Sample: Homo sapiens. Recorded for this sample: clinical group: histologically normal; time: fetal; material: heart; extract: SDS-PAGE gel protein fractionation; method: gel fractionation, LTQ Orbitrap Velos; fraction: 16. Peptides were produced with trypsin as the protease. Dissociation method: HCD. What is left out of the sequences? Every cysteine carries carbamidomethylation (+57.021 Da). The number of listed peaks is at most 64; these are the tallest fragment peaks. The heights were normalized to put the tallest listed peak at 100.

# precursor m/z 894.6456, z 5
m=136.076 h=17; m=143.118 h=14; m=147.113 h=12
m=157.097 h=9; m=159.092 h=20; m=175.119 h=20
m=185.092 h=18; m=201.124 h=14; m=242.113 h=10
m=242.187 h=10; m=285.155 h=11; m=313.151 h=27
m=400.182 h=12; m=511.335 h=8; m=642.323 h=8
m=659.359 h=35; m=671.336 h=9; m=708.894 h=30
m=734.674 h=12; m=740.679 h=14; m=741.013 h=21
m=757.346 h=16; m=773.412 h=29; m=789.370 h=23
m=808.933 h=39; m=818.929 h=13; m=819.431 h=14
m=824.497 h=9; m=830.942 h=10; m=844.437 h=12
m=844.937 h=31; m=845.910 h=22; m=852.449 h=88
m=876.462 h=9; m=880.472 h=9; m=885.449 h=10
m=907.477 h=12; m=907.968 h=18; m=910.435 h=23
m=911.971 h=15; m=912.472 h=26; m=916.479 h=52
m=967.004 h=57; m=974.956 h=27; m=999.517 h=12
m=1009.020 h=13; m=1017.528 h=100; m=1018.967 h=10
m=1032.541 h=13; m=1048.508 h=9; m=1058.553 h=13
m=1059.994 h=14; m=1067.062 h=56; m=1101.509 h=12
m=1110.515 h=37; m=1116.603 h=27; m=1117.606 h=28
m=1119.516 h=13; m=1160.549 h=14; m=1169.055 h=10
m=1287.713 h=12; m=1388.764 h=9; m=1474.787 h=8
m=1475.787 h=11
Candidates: {"NREELDKYWSQQIEESTTVVTTQSAEVGAAETTLTELRR": "very strong"}
Protein: Keratin, type I cytoskeletal 18 (KRT18, P05783) | Organism: Homo sapiens
Fragment ions: 136.076: immonium Y, 157.097: internal VG, 159.092: immonium W, 175.119: y1, 201.124: internal TV, 313.151: b5-17^2, 642.323: b5, 659.359: y12^2, 708.894: y13^2, 757.346: b6, 773.412: y14^2, 789.370: b12^2, 808.933: y15^2, 845.910: b13^2, 852.449: y16^2, 885.449: b7, 907.477: y17-18^2, 907.968: y17-17^2, 910.435: b14^2, 916.479: y17^2, 967.004: y18^2, 974.956: b15^2, 1009.020: y19-17^2, 1017.528: y19^2, 1048.508: b8, 1058.553: y20-17^2, 1059.994: b17-18^2, 1067.062: y20^2, 1110.515: b18-18^2, 1116.603: y21^2, 1119.516: b18^2, 1160.549: b19-17^2, 1169.055: b19^2